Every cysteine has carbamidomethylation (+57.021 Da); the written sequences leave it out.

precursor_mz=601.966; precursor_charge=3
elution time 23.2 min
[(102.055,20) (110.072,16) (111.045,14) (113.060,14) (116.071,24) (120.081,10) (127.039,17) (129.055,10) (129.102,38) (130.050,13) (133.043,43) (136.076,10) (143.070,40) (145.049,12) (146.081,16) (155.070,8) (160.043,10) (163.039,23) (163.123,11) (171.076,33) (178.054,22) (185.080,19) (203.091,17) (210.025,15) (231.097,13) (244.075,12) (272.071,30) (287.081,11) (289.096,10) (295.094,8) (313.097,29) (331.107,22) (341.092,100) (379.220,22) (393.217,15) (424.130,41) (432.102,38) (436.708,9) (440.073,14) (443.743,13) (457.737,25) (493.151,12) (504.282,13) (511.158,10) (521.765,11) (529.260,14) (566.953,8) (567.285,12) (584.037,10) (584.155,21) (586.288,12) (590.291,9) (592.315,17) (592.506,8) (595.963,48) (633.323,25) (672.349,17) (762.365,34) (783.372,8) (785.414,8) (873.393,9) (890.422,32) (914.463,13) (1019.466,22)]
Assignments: y4 (504.282) | y5 (633.323) | y6 (762.365) | y7 (890.422) | y8 (1019.466) | b7 (672.349) | b8 (785.414) | b8++ (393.217) | b9 (914.463) | b9++ (457.737) | b10++ (521.765) | b11++ (586.288) | y7-NH3 (873.393) | y7-H2O++ (436.708) | precursor-H2O+++ (595.963) | imm. E (102.055)
Top hit: RGGKSGELEQEEERLS
P(correct): 90%
Chemical formula: C72H122N24O30
Explained intensity: 25%
Cleavages seen: 6 of 15
Observed mass: 1802.876 Da

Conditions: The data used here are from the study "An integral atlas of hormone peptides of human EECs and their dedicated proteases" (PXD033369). Sampled organism(s): Homo sapiens. The sample: genotype: CPE knockout. Enzyme: none (no digestion step). Measurements were performed with Orbitrap Exploris 480 as the instrument.